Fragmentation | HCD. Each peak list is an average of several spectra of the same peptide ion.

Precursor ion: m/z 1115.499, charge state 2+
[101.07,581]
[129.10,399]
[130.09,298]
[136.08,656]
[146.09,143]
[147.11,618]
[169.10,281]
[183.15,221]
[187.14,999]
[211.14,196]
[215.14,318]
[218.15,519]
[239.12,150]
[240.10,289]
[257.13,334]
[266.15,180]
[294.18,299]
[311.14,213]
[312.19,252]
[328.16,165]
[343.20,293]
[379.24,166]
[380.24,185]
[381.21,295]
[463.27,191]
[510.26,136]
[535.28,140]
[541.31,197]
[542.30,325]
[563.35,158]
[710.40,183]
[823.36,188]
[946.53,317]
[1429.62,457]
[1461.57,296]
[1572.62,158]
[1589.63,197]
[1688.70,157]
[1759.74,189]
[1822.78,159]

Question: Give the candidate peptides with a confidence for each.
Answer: TLQQAVQSGEYSDYQEYAK, carrying a sodium ion in place of a proton (+21.982 Da) at an undetermined site [secure]

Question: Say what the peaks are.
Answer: {"101.07": "imm Q", "129.10": "y1-H2O", "130.09": "y1-NH3", "136.08": "imm Y", "147.11": "y1", "187.14": "a2", "215.14": "b2", "218.15": "y2", "257.13": "internal QQ", "328.16": "internal QQA", "343.20": "b3", "381.21": "y3", "510.26": "y4", "542.30": "b5", "1429.62": "b13", "1461.57": "y12", "1572.62": "y13-NH3", "1589.63": "y13", "1688.70": "y14", "1759.74": "y15"}

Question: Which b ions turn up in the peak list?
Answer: b2, b3, b5 and b13.

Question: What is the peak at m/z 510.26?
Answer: The ion y4 accounts for m/z 510.26: the last 4 residues (EYAK), charge 1+.

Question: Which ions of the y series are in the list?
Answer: y1, y2, y3, y4, y12, y13, y14 and y15.